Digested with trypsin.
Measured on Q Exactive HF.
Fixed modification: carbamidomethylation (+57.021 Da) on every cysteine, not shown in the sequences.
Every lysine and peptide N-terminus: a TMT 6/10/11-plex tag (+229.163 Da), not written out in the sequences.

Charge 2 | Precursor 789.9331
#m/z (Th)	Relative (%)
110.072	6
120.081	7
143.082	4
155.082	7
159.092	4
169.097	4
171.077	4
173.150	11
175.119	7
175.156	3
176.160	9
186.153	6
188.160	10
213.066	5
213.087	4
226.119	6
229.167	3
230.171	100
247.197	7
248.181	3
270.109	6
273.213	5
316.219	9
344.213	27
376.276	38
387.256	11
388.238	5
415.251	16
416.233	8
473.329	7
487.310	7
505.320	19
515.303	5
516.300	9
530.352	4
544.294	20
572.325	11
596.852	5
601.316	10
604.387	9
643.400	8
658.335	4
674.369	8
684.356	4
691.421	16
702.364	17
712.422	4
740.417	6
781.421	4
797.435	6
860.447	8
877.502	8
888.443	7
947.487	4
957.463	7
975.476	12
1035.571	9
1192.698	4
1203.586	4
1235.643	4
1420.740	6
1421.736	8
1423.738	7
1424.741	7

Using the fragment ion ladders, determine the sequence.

The 2+ precursor ion, m/z 789.9331, has neutral mass 1577.852 Da.

Beginning at water plus a proton (19.018), read the y ions from the C-terminus:
y1 376.276: +357.258 = K(+229.16)
y2 505.320: +129.044 = E
y3 604.387: +99.067 = V
y4 691.421: +87.034 = S
y5 877.502: +186.081 = W
y7 1035.571: +158.069 = a gap that may be A + S, or G + T (this step gives no order)
y9 1235.643: +200.072 = a gap that may be A + E (this step gives no order)
Difference between MH+ and the last y ion: 343.22 = N with the terminal +229.16

The b series goes from the N-terminus, and its starting value is a proton (1.007):
b1 344.213: +343.206 = N with the terminal +229.16
b2 415.251: +71.038 = A
b3 544.294: +129.043 = E
b4 601.316: +57.022 = G
b5 702.364: +101.048 = T
b6 888.443: +186.079 = W
b7 975.476: +87.033 = S
b9 1203.586: +228.110 = a gap that may be D + L/I, or E + V, or M + P (this step gives no order)
Gap from the last b ion to MH+ - H2O: 357.26 = K(+229.16)

The peptide in the match is NAEGTWSVEK, at 1577.846 Da by calculation.

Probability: 0.99
Fragment ions:
whole tag	230.171
y1	376.276
b1	344.213
b3	544.294
y2	505.320
b5	702.364
b2	415.251
y4	691.421
b7	975.476
a2	387.256
b4	601.316
y7	1035.571
y3	604.387
a1	316.219
a3	516.300
y5	877.502
a6	860.447
a5	674.369
y2-H2O	487.310
b7-H2O	957.463
b6	888.443
a7	947.487
b9	1203.586
imm(W)	159.092
b5-H2O	684.356
p-NH3++	781.421
y9	1235.643